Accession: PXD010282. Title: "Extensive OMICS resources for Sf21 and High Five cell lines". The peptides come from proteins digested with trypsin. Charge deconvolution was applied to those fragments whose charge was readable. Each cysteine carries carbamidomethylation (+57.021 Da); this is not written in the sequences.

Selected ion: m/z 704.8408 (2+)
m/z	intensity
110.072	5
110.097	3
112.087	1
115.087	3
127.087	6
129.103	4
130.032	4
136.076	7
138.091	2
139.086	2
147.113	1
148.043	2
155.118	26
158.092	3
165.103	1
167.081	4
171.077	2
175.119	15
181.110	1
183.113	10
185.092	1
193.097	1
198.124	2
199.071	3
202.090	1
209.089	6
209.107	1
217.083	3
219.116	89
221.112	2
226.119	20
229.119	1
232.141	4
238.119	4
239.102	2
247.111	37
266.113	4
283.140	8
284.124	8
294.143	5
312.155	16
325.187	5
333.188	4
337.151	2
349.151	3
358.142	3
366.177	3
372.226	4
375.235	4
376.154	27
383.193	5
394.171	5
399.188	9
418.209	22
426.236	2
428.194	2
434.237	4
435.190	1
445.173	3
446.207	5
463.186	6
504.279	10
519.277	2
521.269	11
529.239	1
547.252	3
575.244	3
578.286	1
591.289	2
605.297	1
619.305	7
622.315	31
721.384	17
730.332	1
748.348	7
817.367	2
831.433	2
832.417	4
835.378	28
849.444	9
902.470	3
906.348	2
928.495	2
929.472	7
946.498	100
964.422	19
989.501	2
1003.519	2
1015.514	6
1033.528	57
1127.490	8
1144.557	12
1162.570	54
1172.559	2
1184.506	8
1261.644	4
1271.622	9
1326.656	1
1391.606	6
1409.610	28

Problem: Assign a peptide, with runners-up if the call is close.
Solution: M(+15.99)VESPQVTSTTGR 0.99

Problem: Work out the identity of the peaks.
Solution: 946.498: y9; 219.116: a2; 1033.528: y10; 1162.570: y11; 247.111: b2; 622.315: y6; 376.154: b3; 226.119: internal PQ; 721.384: y7; 312.155: b3-CH4SO; 175.119: y1; 1144.557: y11-H2O; 521.269: y5; 183.113: b2-CH4SO; 849.444: y8; 399.188: b4-CH4SO; 929.472: y9-NH3; 1015.514: y10-H2O; 463.186: b4; 325.187: internal PQV; 434.237: y4; 1261.644: y12; 832.417: y8-NH3; 333.188: y3; 232.141: y2; 167.081: internal SP-H2O; 158.092: y1-NH3; 445.173: b4-H2O; 358.142: b3-H2O; 217.083: internal ES; 199.071: internal ES-H2O; 198.124: internal PQ-CO; 831.433: y8-H2O; 426.236: internal PQVT; 185.092: internal SP; 112.087: immonium R-NH3; 229.119: internal VE; 435.190: a4

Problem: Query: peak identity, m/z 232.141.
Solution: mz=232.141; ion=y2; description=the last 2 residues (GR), charge 1+